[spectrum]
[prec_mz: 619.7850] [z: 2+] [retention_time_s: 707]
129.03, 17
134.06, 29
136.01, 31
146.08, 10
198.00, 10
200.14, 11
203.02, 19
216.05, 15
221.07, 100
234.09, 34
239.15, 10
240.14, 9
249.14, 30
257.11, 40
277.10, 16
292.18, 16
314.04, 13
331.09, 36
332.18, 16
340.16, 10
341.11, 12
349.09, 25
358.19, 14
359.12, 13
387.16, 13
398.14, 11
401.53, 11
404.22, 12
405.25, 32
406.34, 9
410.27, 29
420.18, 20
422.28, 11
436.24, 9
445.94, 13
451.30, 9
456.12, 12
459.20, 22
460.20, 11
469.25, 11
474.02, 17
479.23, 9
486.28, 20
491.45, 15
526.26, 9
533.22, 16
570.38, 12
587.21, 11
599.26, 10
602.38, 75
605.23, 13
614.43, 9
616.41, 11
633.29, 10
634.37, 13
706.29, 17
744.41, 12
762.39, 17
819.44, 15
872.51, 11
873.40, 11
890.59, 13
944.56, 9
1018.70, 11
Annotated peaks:
  134.06 y1
  221.07 y2
  349.09 y3
  420.18 y4
  605.23 y6
  706.29 y7
  277.10 b2
  405.25 b3
  533.22 b4
  634.37 b5
  762.39 b6
  819.44 b7
  203.02 y2-H2O
  331.09 y3-H2O
  459.20 y5-H2O
  587.21 y6-H2O
  387.16 b3-H2O
  616.41 b5-H2O
  744.41 b6-H2O
  872.51 b8-H2O
  249.14 a2
  136.01 Y immonium
  406.34 b3 M+1
Sequences that fit:
1. IYQQTQGAQSD, 99%
Modified residues: none
Formula: C51H79N15O21
Precursor mass error: -1.7 ppm
Share of listed intensity explained: 46%
Backbone bonds with an ion: 9 of 10
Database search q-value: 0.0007
Source protein: Chaperone protein DnaK (dnaK, B8I305)
Species: Ruminiclostridium cellulolyticum
Neutral mass: 1237.555 Da

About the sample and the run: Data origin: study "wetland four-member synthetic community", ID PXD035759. Sample conditions: organism: Ruminiclostridium cellulolyticum + Desulfovibrio vulgaris + Methanospirillum hungatei + Methanosaeta concilii; strain: H10 + Hildenborough + JF-1 + GP6; material: cells (quad-culture cell pellet); medium: modified VM medium with 10 g/L cellulose. Proteolysis was carried out with trypsin. Instrument used: LTQ Orbitrap Elite. Fragmentation used: HCD. Fragment tolerance: 0.5 m/z.